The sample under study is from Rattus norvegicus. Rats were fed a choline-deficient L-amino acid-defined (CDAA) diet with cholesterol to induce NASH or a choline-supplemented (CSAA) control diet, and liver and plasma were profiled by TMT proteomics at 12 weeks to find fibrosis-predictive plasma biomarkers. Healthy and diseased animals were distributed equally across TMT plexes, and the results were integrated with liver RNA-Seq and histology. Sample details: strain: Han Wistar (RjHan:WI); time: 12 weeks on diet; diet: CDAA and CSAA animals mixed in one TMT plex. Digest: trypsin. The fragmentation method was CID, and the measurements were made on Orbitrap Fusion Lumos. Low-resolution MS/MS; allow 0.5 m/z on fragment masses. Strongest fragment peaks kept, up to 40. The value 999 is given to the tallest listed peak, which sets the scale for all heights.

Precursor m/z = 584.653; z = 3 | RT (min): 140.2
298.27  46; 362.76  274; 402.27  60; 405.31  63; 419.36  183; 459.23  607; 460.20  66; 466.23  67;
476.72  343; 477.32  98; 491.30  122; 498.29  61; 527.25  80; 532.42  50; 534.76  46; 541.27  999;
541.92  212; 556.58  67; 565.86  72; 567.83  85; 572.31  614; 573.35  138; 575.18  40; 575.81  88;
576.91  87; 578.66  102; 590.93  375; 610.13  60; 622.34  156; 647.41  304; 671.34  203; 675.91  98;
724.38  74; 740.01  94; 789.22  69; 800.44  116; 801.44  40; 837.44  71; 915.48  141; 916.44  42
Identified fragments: 402.27 is y3 | 459.23 is y4 | 572.31 is y5 | 671.34 is y6 | 800.44 is y7 | 915.48 is y8 | 466.23 is b2 | 298.27 is b3²⁺ | 724.38 is b4 | 362.76 is b4²⁺ | 837.44 is b5 | 419.36 is b5²⁺ | 476.72 is b6²⁺ | 541.27 is b7²⁺ | 590.93 is b8²⁺ | 647.41 is b9²⁺ | 675.91 is b10²⁺ | 740.01 is b11²⁺ | 532.42 is b7-H2O²⁺ | 578.66 is parent-H2O³⁺ | 460.20 is y4+i | 573.35 is y5+i | 801.44 is y7+i | 916.44 is y8+i
Hits:
1. [+229.1629]-VHEEIDEVIGQVR, 0.99
PTMs: a TMT 6/10/11-plex tag on the N-terminus
Molecular formula: C73[13C]4H127N20[15N]O25
Calculated monoisotopic mass: 1750.9417 Da
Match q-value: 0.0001
Neutral mass: 1750.937 Da
Stretches of unproven order: V1-H2, V12-R13